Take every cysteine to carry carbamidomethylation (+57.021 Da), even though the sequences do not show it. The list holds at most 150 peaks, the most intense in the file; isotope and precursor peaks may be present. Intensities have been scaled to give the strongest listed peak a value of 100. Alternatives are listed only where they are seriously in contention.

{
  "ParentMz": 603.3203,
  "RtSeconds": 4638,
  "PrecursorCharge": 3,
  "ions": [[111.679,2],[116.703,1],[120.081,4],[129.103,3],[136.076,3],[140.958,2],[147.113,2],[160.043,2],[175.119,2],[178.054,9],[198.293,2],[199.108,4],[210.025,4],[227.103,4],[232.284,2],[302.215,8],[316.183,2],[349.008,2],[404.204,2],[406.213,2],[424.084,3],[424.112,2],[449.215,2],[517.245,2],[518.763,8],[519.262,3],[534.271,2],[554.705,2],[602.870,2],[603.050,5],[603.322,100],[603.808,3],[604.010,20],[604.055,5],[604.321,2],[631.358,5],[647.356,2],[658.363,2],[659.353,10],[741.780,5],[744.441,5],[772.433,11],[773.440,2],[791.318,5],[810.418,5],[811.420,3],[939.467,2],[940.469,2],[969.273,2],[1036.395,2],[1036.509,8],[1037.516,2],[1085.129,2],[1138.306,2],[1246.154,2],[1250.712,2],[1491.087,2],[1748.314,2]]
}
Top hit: ERYPILPEYLQCVK (confidence 0.99)
Formula: C83H130N20O23S | Calculated monoisotopic mass: 1806.9338 Da | Precursor error: +2.9 ppm | Bond coverage: 9 of 13 | Source protein: Ovalbumin (SERPINB14, P01012) | Protein positions: 110-123 | Species: Gallus gallus
Assigned peaks: y1-H2O 129.103; Y immonium 136.076; y1 147.113; y3 406.213; b3 449.215; y4-NH3 517.245; y8^2+ 518.763; y8^2+ 13C 519.262; y4 534.271; precursor^3+ 603.322; a5 631.358; y5 647.356; b5 659.353; a6 744.441; b6 772.433; b6 13C 773.440; y6 810.418; y6 13C 811.420; y7 939.467; y7 13C 940.469; y8 1036.509; y8 13C 1037.516

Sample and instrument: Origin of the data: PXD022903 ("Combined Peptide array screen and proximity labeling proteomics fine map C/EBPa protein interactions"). Sample: Homo sapiens. Conditions of this sample: strain: NB4; material: cells; extract: neutravidin pulldown of biotinylated proteins; method: BioID, label-free DDA, Q Exactive HF-X. Proteolysis was carried out with trypsin. Peptide fragmentation: HCD.